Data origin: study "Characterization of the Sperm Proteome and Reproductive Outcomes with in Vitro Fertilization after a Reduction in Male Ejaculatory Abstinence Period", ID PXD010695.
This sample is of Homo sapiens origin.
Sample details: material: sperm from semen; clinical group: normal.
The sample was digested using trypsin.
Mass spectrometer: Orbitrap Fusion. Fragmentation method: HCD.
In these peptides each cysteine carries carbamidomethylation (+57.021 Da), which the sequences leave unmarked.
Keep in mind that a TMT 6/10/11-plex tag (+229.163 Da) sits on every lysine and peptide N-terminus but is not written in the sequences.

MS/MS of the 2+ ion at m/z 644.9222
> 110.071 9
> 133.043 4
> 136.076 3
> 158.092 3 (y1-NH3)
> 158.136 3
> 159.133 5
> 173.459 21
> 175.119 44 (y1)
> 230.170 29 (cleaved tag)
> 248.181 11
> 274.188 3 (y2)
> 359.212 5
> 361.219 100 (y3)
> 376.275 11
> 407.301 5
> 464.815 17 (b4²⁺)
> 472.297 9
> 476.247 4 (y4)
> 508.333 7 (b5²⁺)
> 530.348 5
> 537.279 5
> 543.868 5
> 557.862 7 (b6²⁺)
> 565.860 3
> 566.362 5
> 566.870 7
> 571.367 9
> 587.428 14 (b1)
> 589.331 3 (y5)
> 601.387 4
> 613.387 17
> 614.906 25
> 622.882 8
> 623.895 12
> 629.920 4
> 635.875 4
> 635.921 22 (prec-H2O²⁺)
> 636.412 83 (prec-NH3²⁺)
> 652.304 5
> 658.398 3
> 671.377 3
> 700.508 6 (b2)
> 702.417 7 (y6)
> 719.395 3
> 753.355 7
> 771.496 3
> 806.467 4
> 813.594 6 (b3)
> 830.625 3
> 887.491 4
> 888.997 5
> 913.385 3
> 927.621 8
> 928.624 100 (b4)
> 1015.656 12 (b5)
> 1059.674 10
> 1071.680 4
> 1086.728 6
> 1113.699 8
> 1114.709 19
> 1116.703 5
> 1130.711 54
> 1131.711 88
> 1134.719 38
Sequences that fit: {"KIIDSVR": 0.99}
Formula: C52[13C]8H107N13[15N]2O15
Error: +1.4 ppm
Explained intensity: 49%
From protein: Cytoplasmic dynein 1 heavy chain 1 (DYNC1H1, Q14204)
Neutral mass: 1287.830 Da
Likely co-fragmented peptide: ELVSCSNCTDYQAR [z=3] - b2 472.297, y4 537.279, b3 571.367, y5 652.304, b4 658.398, y6 753.355, y7 913.385